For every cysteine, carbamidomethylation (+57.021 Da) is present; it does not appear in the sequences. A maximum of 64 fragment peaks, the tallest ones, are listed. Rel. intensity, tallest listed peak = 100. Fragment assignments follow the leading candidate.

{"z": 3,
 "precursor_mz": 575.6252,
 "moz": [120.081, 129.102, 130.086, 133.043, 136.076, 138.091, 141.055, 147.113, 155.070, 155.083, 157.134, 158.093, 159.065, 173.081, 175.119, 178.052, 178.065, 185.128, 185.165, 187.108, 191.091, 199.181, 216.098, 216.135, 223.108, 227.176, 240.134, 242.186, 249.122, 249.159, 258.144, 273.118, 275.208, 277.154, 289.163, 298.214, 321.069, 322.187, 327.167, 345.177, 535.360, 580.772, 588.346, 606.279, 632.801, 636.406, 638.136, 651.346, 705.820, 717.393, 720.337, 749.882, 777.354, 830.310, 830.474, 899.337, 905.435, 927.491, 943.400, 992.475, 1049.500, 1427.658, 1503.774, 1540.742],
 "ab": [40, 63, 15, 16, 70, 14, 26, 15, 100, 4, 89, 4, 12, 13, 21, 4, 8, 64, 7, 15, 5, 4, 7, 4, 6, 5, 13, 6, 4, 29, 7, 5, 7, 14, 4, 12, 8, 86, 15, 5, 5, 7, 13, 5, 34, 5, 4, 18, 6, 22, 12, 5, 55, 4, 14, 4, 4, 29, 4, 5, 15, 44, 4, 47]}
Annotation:
mz,ion
175.119,y1
322.187,y2
720.337,y6
777.354,y7
992.475,y9
1049.500,y10
632.801,y12^2
1427.658,y13
1540.742,y14
185.128,b2
298.214,b3
158.093,y1-NH3
580.772,y11-NH3^2
705.820,y13-NH3^2
157.134,a2
155.083,int GP
199.181,int LL-CO
216.098,int SQ
216.135,int SK
227.176,int LL
249.159,int LY-CO
273.118,int SQG
277.154,int LY
120.081,imm F
136.076,imm Y
Possible peptides:
  ALLYSQGSKGPGEDFR [99%]
Mods: none
Mass error: +0.5 ppm
Matched intensity: 57%
Protein's organism: Homo sapiens
Precursor neutral mass: 1723.854 Da
Termini: one end was not made by the enzyme

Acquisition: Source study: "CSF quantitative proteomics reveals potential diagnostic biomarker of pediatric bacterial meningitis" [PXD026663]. Taxonomy: Homo sapiens. The sample: material: cerebrospinal fluid. The sample was digested using trypsin. The data come from Q Exactive. Peaks come from MaxQuant's processed lists, in which most multiply charged fragments are given as 1+.